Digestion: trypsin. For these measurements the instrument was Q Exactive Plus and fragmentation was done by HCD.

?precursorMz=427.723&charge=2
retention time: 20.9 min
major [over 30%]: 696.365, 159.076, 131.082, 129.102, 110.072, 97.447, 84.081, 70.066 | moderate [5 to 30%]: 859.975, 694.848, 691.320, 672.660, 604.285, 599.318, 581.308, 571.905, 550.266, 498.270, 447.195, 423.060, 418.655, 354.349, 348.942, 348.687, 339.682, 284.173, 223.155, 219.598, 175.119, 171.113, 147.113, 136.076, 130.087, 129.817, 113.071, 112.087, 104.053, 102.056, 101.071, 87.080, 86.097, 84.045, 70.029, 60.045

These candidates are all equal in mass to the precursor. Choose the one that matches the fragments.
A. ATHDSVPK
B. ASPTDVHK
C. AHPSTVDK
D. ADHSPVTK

B, peptide ASPTDVHK. Counting the matched b and y ions gives 1 for A, 7 for B, 1 for C and 1 for D.

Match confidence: confident
Identified fragments: S immonium (60.05), P immonium (70.07), K-NH3 immonium (84.08), H immonium (110.07), y1-H2O (129.10), y1-NH3 (130.09), a2 (131.08), y1 (147.11), b2 (159.08), y2 (284.17), y6-H2O²⁺ (339.68), y6²⁺ (348.69), y4 (498.27), int(PTDVH) (550.27), y5-H2O (581.31), y5 (599.32), y6 (696.37)